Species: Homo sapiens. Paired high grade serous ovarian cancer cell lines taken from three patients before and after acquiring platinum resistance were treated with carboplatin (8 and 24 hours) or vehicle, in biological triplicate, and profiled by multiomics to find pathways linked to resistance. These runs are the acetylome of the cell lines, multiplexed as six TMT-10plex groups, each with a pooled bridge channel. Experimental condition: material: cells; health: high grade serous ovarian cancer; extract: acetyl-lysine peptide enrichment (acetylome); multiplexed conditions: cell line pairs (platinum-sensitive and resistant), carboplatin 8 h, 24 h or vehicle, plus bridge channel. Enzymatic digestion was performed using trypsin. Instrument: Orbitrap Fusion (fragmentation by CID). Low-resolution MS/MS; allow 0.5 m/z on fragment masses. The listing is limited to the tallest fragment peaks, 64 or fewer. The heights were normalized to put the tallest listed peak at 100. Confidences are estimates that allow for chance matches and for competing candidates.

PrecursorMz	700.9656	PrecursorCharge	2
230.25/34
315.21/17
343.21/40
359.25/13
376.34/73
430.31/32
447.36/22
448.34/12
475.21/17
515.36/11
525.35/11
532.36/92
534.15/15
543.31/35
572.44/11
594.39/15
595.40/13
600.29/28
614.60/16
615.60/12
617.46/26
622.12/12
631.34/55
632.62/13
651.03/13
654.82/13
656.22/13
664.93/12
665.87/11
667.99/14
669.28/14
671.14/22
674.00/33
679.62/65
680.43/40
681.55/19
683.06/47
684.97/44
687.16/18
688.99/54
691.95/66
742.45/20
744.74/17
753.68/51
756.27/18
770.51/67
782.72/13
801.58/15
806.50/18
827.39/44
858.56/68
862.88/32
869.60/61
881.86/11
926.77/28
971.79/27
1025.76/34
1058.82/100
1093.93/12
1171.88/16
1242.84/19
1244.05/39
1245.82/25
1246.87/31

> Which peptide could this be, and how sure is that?
[TMT6plex]-ISLGK[Acetyl]VGVK[TMT6plex]
Confidence in the match: very high

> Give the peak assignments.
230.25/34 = n/a
315.21/17 = a1
343.21/40 = b1
359.25/13 = y1-NH3
376.34/73 = y1
430.31/32 = b2
447.36/22 = n/a
448.34/12 = n/a
475.21/17 = y2
515.36/11 = a3 or y3-NH3
525.35/11 = b3-H2O
532.36/92 = y3
534.15/15 = n/a
543.31/35 = b3
572.44/11 = n/a
594.39/15 = n/a
595.40/13 = n/a
600.29/28 = b4
614.60/16 = n/a
615.60/12 = n/a
617.46/26 = n/a
622.12/12 = n/a
631.34/55 = y4
632.62/13 = n/a
651.03/13 = n/a
654.82/13 = n/a
656.22/13 = n/a
664.93/12 = n/a
665.87/11 = n/a
667.99/14 = n/a
669.28/14 = n/a
671.14/22 = n/a
674.00/33 = n/a
679.62/65 = n/a
680.43/40 = n/a
681.55/19 = n/a
683.06/47 = n/a
684.97/44 = n/a
687.16/18 = n/a
688.99/54 = n/a
691.95/66 = precursor-H2O 2+
742.45/20 = n/a
744.74/17 = n/a
753.68/51 = n/a
756.27/18 = n/a
770.51/67 = b5
782.72/13 = n/a
801.58/15 = y5
806.50/18 = n/a
827.39/44 = n/a
858.56/68 = y6
862.88/32 = n/a
869.60/61 = b6
881.86/11 = n/a
926.77/28 = b7
971.79/27 = y7
1025.76/34 = b8
1058.82/100 = y8
1093.93/12 = n/a
1171.88/16 = n/a
1242.84/19 = n/a
1244.05/39 = n/a
1245.82/25 = n/a
1246.87/31 = n/a